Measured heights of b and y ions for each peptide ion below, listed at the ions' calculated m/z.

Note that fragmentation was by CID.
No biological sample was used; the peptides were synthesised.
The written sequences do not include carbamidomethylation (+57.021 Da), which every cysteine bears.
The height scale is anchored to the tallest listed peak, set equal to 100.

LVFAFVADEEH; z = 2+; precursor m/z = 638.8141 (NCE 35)
213.160	16	b2
285.119	4	y2
350.151	1	y6 2+
360.228	19	b3
414.162	11	y3
423.685	4	y7 2+
431.265	30	b4
459.204	2	y8 2+
529.189	68	y4
532.738	58	y9 2+
578.334	40	b5
582.272	11	y10 2+
600.226	98	y5
677.402	60	b6
699.294	77	y6
748.439	46	b7
846.363	88	y7
863.466	11	b8
917.400	37	y8
992.509	6	b9
1064.468	100	y9
1121.551	12	b10

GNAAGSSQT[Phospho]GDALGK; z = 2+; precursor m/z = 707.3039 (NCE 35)
204.134	18	y2
243.109	18	b3
314.146	21	b4
317.218	21	y3
371.167	11	b5
388.255	44	y4
458.199	11	b6
478.708	4	y9 2+
503.282	10	y5
522.224	2	y10 2+
545.231	4	b7
550.735	8	y11 2+
560.304	40	y6
586.253	60	y12 2+
621.772	81	y13 2+
673.290	4	b8
741.318	19	y7
854.304	3	b9
869.376	16	y8
911.325	2	b10
956.408	71	y9
1026.352	22	b11
1043.441	41	y10
1097.390	13	b12
1100.462	100	y11
1171.499	45	y12
1210.474	31	b13
1267.495	12	b14

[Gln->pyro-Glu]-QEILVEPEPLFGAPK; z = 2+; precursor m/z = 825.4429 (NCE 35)
244.166	1	y2
354.166	14	b3
372.224	3	y4
467.250	50	b4
519.293	2	y5
542.787	1	y10 2+
566.318	68	b5
648.864	8	y12 2+
695.361	32	b6
705.406	2	y13 2+
729.429	6	y7
921.456	2	b8
955.525	93	y9
1084.567	100	y10
1183.636	10	y11
1278.662	2	b11
1406.720	2	b13

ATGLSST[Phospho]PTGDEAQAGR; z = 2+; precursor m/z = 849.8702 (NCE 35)
303.178	9	y3
343.198	4	b4
402.186	3	y8 2+
430.230	9	b5
431.236	8	y4
501.236	2	y10 2+
502.273	12	y5
517.262	3	b6
591.743	2	y11 2+
631.316	22	y6
635.259	2	y12 2+
678.775	15	y13 2+
698.276	7	b7
735.317	6	y14 2+
746.343	12	y7
763.828	20	y15 2+
803.364	21	y8
814.352	5	y16 2+
896.376	1	b9
904.412	2	y9
953.398	1	b10
1001.465	100	y10
1068.425	9	b11
1182.479	8	y11
1197.467	3	b12
1268.504	2	b13
1269.511	14	y12
1356.543	21	y13
1396.563	5	b14
1467.600	4	b15
1524.621	1	b16

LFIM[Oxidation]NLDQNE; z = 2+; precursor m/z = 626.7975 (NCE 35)
261.160	7	b2
262.103	6	y2
374.244	11	b3
390.162	6	y3
505.189	37	y4
521.279	14	b4
618.273	100	y5
635.322	2	b5
732.316	12	y6
748.406	29	b6
863.433	9	b7
879.351	9	y7
991.492	12	b8
992.435	10	y8
1105.535	4	b9

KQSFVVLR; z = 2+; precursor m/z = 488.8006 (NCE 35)
175.119	7	y1
243.674	2	y4 2+
257.161	5	b2
288.203	8	y2
317.208	1	y5 2+
344.193	2	b3
345.203	1	b6 2+
360.724	3	y6 2+
387.271	11	y3
424.753	4	y7 2+
590.330	3	b5
633.408	11	y5
689.398	2	b6
720.440	66	y6
802.482	7	b7
848.499	100	y7

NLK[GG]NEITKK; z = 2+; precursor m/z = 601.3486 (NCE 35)
228.134	4	b2
275.208	8	y2
292.661	1	b4 2+
357.182	4	b5 2+
376.255	19	y3
413.725	1	b6 2+
470.272	34	b3
487.785	69	y7 2+
489.340	16	y4
528.296	3	b8 2+
544.327	100	y8 2+
584.315	32	b4
618.382	14	y5
713.358	7	b5
732.425	56	y6
826.442	13	b6
927.489	13	b7
974.563	39	y7
1055.584	9	b8
1087.647	1	y8

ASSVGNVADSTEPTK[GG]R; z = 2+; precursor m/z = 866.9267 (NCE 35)
345.177	1	b4
417.257	3	y2
516.241	2	b6
518.305	2	y3
615.357	100	y4
666.331	3	y11 2+
686.347	8	b8
694.842	19	y12 2+
744.400	35	y5
779.871	2	b15 2+
787.892	20	y14 2+
801.374	21	b9
831.408	5	y15 2+
845.448	21	y6
888.406	2	b10
932.480	43	y7
989.453	3	b11
1047.506	34	y8
1118.544	77	y9
1217.612	13	y10
1331.655	4	y11
1388.676	13	y12
1558.734	6	b15

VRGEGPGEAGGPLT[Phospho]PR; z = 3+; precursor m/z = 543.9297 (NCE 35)
175.119	3	y1
227.096	2	y3 2+
256.177	3	b2
272.172	32	y2
283.639	5	y4 2+
298.661	2	b6 2+
313.198	2	b3
327.172	2	b7 2+
332.165	71	y5 2+
360.676	32	y6 2+
389.186	24	y7 2+
391.693	17	b8 2+
424.705	33	y8 2+
427.212	100	b9 2+
442.241	8	b4
453.186	13	y3
455.723	35	b10 2+
484.233	81	b11 2+
489.226	3	y9 2+
499.262	11	b5
517.737	16	y10 2+
532.760	13	b12 2+
566.270	9	y4
589.302	15	b13 2+
594.774	4	y12 2+
596.315	1	b6
653.337	5	b7
659.295	2	y13 2+
663.323	65	y5
679.809	5	b14 2+
687.806	3	y14 2+
720.344	36	y6
765.857	1	y15 2+
777.365	68	y7
782.379	19	b8
848.403	10	y8
853.416	15	b9
910.438	14	b10
967.459	15	b11

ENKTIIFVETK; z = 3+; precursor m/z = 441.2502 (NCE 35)
147.113	2	y1
238.639	7	y4 2+
244.093	13	b2
248.160	6	y2
293.663	3	b5 2+
312.174	58	y5 2+
350.205	38	b6 2+
368.716	34	y6 2+
372.188	2	b3
377.203	15	y3
423.740	22	b7 2+
425.258	5	y7 2+
473.235	7	b4
476.271	43	y4
537.795	4	b9 2+
539.829	4	y9 2+
586.320	19	b5
588.319	2	b10 2+
623.340	100	y5
699.404	20	b6
736.424	9	y6
846.472	4	b7

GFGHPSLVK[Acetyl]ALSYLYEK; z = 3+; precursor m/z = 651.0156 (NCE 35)
205.097	2	b2
248.619	2	b5 2+
262.119	2	b3
276.155	5	y2
398.211	3	b8 2+
399.178	5	b4
401.703	2	y6 2+
439.219	21	y3
458.245	12	y7 2+
483.264	48	b9 2+
493.763	5	y8 2+
496.230	6	b5
518.782	31	b10 2+
552.303	17	y4
575.324	100	b11 2+
578.816	23	y9 2+
583.262	5	b6
618.840	27	b12 2+
628.350	16	y10 2+
696.346	7	b7
700.372	13	b13 2+
715.366	31	y5
728.408	4	y12 2+
756.914	13	b14 2+
795.415	12	b8
802.398	55	y6
838.446	20	b15 2+
845.464	3	y14 2+
873.975	4	y15 2+
902.967	23	b16 2+
915.482	23	y7
947.509	2	y16 2+
965.520	4	b9
986.519	21	y8
1036.557	6	b10
1156.625	7	y9